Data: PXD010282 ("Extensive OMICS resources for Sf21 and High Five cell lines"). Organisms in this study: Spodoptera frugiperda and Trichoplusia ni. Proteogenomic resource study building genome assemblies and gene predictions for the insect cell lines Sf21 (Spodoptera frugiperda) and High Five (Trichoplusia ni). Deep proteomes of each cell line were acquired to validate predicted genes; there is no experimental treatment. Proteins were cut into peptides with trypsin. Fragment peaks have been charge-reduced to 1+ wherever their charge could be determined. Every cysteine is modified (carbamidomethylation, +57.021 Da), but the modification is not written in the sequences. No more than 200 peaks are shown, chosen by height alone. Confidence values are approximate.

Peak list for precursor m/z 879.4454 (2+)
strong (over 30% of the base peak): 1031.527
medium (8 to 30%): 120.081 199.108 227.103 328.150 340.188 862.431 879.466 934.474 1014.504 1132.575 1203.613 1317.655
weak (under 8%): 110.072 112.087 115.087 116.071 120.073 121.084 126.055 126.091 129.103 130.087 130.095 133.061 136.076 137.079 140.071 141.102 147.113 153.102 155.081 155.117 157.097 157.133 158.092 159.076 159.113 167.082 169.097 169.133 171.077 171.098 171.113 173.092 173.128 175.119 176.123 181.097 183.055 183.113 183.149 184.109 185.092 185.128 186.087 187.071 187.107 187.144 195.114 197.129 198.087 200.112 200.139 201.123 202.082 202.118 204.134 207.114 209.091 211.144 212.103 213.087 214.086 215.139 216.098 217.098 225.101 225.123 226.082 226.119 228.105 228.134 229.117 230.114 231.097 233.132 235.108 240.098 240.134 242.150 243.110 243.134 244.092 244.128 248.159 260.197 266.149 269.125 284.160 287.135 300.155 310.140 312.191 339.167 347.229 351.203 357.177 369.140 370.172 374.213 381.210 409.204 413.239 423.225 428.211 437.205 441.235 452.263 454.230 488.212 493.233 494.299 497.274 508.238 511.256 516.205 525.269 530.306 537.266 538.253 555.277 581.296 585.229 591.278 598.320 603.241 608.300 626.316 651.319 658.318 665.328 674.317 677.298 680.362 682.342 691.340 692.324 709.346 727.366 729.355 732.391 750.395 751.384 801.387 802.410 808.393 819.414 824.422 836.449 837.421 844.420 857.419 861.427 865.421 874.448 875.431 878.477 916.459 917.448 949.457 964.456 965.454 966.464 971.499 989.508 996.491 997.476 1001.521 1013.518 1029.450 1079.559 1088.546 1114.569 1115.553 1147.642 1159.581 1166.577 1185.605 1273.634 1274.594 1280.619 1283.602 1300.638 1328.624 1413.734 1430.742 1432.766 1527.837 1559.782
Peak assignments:
mz,ion
112.087,immonium R-NH3
155.081,int AT-H2O
157.097,int PS-CO
158.092,y1-NH3
159.113,int SV-CO
167.082,int PS-H2O
169.097,int SV-H2O
171.113,a2
173.092,int AT
175.119,y1
176.123,y1 13C
181.097,b2-H2O
185.092,int PS
186.087,int NA
187.107,int SV
195.114,int PP
199.108,b2
200.112,b2 13C
200.139,int IN-CO
209.091,int PE-H2O
215.139,int EI-CO
225.123,int EI-H2O
227.103,int PE
228.105,int PE 13C
228.134,int IN
243.134,int EI
266.149,int PSV-H2O
269.125,int NAT-H2O
284.160,int PSV
287.135,int NAT
300.155,a3
310.140,b3-H2O
328.150,b3
339.167,int EIN-H2O
340.188,int PEI
357.177,int EIN
374.213,y3
413.239,a4
423.225,b4-H2O
428.211,int EINA
441.235,b4
454.230,int PEIN
525.269,int PEINA
537.266,b5-H2O
538.253,b5-NH3
555.277,b5
598.320,a6
608.300,b6-H2O
626.316,b6
651.319,y5
658.318,int PPSVSW[+3.9949]
709.346,b7-H2O
727.366,b7
750.395,y6
819.414,y7-H2O
824.422,b8
837.421,y7
916.459,y8-H2O
917.448,y8-NH3
934.474,y8
1013.518,y9-H2O
1014.504,y9-NH3
1031.527,y9
1114.569,y10-H2O
1115.553,y10-NH3
1132.575,y10
1185.605,y11-H2O
1203.613,y11
1300.638,y12-NH3
1317.655,y12
1430.742,y13
1559.782,y14
Sequence: TPEINATPPSVSW[+3.9949]AQR
P(correct): 85%
Calculated monoisotopic mass: 1756.8744 Da | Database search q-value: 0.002